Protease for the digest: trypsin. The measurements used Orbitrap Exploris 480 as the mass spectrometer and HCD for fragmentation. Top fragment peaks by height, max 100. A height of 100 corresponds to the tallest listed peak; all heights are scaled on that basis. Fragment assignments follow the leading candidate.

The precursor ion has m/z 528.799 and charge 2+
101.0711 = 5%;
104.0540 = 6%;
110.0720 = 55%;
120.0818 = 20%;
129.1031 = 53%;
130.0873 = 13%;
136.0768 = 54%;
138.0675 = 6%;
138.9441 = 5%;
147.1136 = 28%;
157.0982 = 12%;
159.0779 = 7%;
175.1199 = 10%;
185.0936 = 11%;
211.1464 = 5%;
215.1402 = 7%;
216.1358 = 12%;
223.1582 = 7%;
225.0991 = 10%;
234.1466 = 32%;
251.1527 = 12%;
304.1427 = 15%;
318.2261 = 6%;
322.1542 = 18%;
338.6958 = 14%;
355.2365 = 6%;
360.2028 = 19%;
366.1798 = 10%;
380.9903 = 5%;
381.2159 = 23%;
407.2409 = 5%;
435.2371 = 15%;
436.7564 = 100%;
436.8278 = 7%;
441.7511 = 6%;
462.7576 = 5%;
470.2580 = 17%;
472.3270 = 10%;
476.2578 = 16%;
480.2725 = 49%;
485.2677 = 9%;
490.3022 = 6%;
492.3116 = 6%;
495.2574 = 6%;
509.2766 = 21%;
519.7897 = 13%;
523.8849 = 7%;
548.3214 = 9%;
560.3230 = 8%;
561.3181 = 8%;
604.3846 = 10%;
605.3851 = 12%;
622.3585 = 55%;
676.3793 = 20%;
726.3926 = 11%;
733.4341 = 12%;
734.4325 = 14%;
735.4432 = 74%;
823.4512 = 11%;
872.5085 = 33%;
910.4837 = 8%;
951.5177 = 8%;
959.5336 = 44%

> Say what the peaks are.
147.1136 [y(1)], 234.1466 [y(2)], 381.2159 [y(3)], 509.2766 [y(4)], 622.3585 [y(5)], 735.4432 [y(6)], 872.5085 [y(7)], 436.7564 [y(7)++], 959.5336 [y(8)], 480.2725 [y(8)++], 185.0936 [b(2)], 322.1542 [b(3)], 435.2371 [b(4)], 548.3214 [b(5)], 676.3793 [b(6)], 338.6958 [b(6)++], 823.4512 [b(7)], 910.4837 [b(8)], 129.1031 [y(1)-H2O], 130.0873 [y(1)-NH3], 216.1358 [y(2)-H2O], 304.1427 [b(3)-H2O], 157.0982 [a(2)], 407.2409 [a(4)], 519.7897 [precursor-H2O++], 223.1582 [HL-CO internal], 225.0991 [SH internal], 251.1527 [HL internal], 355.2365 [LLQ internal], 101.0711 [immonium Q], 110.0720 [immonium H], 120.0818 [immonium F]

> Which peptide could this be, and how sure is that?
PSHLLQFSK 99%